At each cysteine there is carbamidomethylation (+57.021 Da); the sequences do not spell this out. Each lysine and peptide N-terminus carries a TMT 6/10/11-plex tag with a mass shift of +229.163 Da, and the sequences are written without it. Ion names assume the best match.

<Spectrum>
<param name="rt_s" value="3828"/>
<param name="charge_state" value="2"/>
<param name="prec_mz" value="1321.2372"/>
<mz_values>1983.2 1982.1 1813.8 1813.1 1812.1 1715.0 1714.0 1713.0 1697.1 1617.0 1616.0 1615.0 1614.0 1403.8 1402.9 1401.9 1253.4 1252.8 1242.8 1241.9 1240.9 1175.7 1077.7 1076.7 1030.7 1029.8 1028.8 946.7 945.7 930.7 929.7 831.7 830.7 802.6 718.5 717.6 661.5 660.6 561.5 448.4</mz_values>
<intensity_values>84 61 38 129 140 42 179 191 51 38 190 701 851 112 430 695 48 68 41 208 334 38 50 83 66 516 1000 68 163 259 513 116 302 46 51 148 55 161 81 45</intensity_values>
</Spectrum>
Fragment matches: 448.4 -> b2, 561.5 -> b3, 660.6 -> b4, 661.5 -> b4 13C, 717.6 -> b5, 718.5 -> b5 13C, 802.6 -> a6, 830.7 -> b6, 831.7 -> b6 13C, 929.7 -> b7, 930.7 -> b7 13C, 945.7 -> y6, 946.7 -> y6 13C, 1028.8 -> b8, 1029.8 -> b8 13C, 1076.7 -> y7, 1077.7 -> y7 13C, 1175.7 -> y8, 1240.9 -> b10, 1241.9 -> b10 13C, 1401.9 -> y10, 1402.9 -> y10 13C, 1614.0 -> y12, 1615.0 -> y12 13C, 1697.1 -> b14, 1713.0 -> y13, 1714.0 -> y13 13C, 1812.1 -> y14, 1813.1 -> y14 13C, 1982.1 -> y16, 1983.2 -> y16 13C
Candidates, best first:
  AFLVGIVVPDPEVMPSWAQK (0.99)
Modified residues: only the fixed ones; Chemical formula: C119[13C]8H199N25[15N]2O31S; Matched intensity: 92%; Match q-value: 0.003; Species: Mus musculus

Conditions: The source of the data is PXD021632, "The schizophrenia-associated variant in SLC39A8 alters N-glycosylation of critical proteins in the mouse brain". The sample was obtained from Mus musculus. Conditions of this sample: material: cerebral cortex; time: adult; extract: N-glycopeptides (HILIC and multi-lectin enrichment, PNGase F deglycosylated); fraction: 15. The peptides result from digestion with trypsin. How were the spectra acquired? On Orbitrap Fusion Lumos, using CID. Fragments were measured at unit resolution, so match them within 0.5 m/z.